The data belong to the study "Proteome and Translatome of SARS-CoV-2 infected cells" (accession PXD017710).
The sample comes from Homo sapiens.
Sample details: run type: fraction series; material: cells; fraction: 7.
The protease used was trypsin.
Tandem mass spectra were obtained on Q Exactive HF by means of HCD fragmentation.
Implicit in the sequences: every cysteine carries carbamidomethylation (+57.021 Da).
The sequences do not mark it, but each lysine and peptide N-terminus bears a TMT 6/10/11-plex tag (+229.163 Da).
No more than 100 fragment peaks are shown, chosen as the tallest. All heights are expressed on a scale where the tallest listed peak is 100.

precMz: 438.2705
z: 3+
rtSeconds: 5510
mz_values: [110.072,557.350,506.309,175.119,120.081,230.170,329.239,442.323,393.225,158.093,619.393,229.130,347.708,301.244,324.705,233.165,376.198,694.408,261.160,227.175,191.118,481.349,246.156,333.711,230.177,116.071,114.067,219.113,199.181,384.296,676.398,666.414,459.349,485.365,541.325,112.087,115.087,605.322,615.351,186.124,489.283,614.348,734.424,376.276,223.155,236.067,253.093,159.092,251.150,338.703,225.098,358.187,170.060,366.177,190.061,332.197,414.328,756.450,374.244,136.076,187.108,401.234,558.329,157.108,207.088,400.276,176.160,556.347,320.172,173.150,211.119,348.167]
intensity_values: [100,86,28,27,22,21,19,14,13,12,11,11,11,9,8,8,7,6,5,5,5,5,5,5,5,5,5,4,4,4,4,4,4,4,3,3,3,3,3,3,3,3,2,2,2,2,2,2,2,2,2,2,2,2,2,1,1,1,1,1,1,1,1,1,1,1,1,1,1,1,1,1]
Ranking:
#1 VLDHLLFAR (very high)
Modifications: only the fixed ones; Formula: C59[13C]4H102N15[15N]O14; Matched intensity: 84%; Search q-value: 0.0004; Measured neutral mass: 1311.790 Da; Residues whose order the peaks leave open: none
Assigned peaks: {"y1": 175.119, "y2": 246.156, "y3": 393.225, "y4": 506.309, "y5": 619.393, "y6": 756.450, "b1": 329.239, "b2": 442.323, "b3": 557.350, "b4": 694.408, "b4++": 347.708, "y1-H2O": 157.108, "y1-NH3": 158.093, "y2-NH3": 229.130, "y3-NH3": 376.198, "y4-NH3": 489.283, "b4-H2O": 676.398, "b4-H2O++": 338.703, "a1": 301.244, "a2": 414.328, "a4": 666.414, "internal FA-CO": 191.118, "internal LL-CO": 199.181, "internal FA": 219.113, "internal HL-CO": 223.155, "internal DH-CO": 225.098, "internal LL": 227.175, "internal LF-CO": 233.165, "internal HL": 251.150, "internal DH": 253.093, "internal LF": 261.160, "internal LFA": 332.197, "internal LDH": 366.177, "internal LLF": 374.244, "Imm-H": 110.072, "Imm-R-NH3": 112.087, "Imm-F": 120.081, "whole tag": 230.170}